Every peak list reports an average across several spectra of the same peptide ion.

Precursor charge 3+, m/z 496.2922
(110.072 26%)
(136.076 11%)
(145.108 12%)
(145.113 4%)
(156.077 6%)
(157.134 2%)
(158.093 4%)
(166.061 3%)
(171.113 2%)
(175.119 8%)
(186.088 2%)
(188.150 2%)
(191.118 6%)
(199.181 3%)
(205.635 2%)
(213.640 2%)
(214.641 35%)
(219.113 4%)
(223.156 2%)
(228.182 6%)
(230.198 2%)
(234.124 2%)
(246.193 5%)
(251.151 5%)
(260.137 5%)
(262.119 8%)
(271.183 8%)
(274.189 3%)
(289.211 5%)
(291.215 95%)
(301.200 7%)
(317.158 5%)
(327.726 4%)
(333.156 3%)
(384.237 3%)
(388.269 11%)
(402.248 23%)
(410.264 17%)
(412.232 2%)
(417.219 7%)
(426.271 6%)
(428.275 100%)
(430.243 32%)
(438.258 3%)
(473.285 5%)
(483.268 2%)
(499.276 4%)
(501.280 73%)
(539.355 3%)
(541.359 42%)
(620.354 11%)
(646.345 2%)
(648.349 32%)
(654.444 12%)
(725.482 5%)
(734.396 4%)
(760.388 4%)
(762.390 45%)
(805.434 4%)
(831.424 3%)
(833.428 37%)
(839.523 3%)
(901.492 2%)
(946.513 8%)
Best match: [iTRAQ4plex]-DGLAFNALIHK[iTRAQ4plex] (high, 99%)
Calculated monoisotopic mass: 1485.8547 Da; Share of listed intensity explained: 86%; Backbone bonds with an ion: 10 of 10
What each peak is: 428.275 y2, 291.215 y1, 501.280 b4, 762.390 b6, 541.359 y3, 833.428 b7, 214.641 y2++, 430.243 b3, 648.349 b5, 110.072 imm(H), 402.248 a3, 410.264 y2-H2O, 145.108 tag ion, 654.444 y4, 620.354 a5, 271.183 y3++, 946.513 b8, 262.119 internal FN, 191.118 internal AF-CO, 473.285 a4, 317.158 b2, 725.482 y5, 260.137 b1, 251.151 internal IH, 805.434 a7, 327.726 y4++, 734.396 a6, 219.113 internal AF, 158.093 internal NA-CO, 333.156 internal AFN, 839.523 y6, 274.189 y1-NH3, 483.268 b4-H2O, 412.232 b3-H2O, 234.124 internal FN-CO, 171.113 internal GL, 186.088 internal NA, 223.156 internal IH-CO

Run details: The sample derives from Plasmodium falciparum. Fragmentation = HCD.